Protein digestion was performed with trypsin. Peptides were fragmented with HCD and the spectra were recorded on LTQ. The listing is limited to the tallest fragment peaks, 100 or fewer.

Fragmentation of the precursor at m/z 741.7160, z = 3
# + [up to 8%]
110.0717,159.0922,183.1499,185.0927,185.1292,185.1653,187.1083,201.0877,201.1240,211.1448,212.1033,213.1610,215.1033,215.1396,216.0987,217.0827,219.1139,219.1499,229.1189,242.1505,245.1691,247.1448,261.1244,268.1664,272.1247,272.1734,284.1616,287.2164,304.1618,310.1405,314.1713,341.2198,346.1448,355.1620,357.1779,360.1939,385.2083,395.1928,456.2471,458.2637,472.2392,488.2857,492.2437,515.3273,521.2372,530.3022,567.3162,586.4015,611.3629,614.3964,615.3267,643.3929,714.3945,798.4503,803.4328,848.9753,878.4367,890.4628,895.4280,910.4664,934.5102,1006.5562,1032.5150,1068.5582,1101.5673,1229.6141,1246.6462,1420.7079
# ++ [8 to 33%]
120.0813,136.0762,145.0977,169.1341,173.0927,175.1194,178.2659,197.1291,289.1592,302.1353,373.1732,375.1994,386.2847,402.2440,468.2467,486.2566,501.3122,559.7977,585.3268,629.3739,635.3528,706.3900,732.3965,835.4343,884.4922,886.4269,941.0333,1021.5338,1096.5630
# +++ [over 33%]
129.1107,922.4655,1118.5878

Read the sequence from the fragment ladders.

The precursor at m/z 741.7160, charge 3+, has a neutral mass of 2222.126 Da.

Start at 19.018 (water plus a proton) and follow the y series from the C-terminus:
y1 175.1194: +156.1016 = R
y2 304.1618: +129.0424 = E
y3 375.1994: +71.0376 = A
y4 488.2857: +113.0863 = L/I
y5 635.3528: +147.0671 = F
y6 706.3900: +71.0372 = A
y7 835.4343: +129.0443 = E
y8 922.4655: +87.0312 = S
y9 1021.5338: +99.0683 = V
y10 1118.5878: +97.0540 = P
y11 1246.6462: +128.0584 = Q
y13 1420.7079: +174.0617 = maybe S + S
How far from the last y ion to MH+? 802.43 = residues not identified by this step

In the b series, reading runs from the N-terminus and begins at a proton (1.007):
b2 173.0927: +172.0854 = a gap that could be A + T
b3 302.1353: +129.0426 = E
b4 373.1732: +71.0379 = A
b5 486.2566: +113.0834 = L/I
b6 585.3268: +99.0702 = V
b7 732.3965: +147.0697 = F
b8 803.4328: +71.0363 = A
b9 890.4628: +87.0300 = S

Joining the ladders at b 890.4628 and y 1246.6462: 87.03 = S

These steps get as far as [172.0854]EALVFASSQPVSEAFLAER, leaving the gaps open. L = Leu or Ile.

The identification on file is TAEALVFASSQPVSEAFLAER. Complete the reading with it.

172.0854 = TA (calculated 172.085)
Its calculated mass is 2222.122 Da, and the precursor gives 2222.126.

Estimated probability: 99%
Ions assigned: 175.1194 (y1+), 304.1618 (y2+), 375.1994 (y3+), 488.2857 (y4+), 635.3528 (y5+), 706.3900 (y6+), 835.4343 (y7+), 922.4655 (y8+), 1021.5338 (y9+), 1118.5878 (y10+), 559.7977 (y10++), 1246.6462 (y11+), 1420.7079 (y13+), 173.0927 (b2+), 302.1353 (b3+), 373.1732 (b4+), 486.2566 (b5+), 585.3268 (b6+), 732.3965 (b7+), 803.4328 (b8+), 890.4628 (b9+), 1101.5673 (y10-NH3+), 1229.6141 (y11-NH3+), 355.1620 (b4-H2O+), 468.2467 (b5-H2O+), 567.3162 (b6-H2O+), 145.0977 (a2+), 458.2637 (a5+), 169.1341 (int(PV-CO)), 185.1292 (int(AL)), 185.1653 (int(LV-CO)), 187.1083 (int(VS)), 197.1291 (int(PV)), 201.0877 (int(AE)), 213.1610 (int(LV)), 216.0987 (int(SQ)), 217.0827 (int(SE)), 219.1139 (int(FA)), 219.1499 (int(VF-CO)), 247.1448 (int(VF)), 272.1247 (int(AEA)), 284.1616 (int(PVS)), 314.1713 (int(EAL)), 385.2083 (int(AEAL)), 120.0813 (imm F)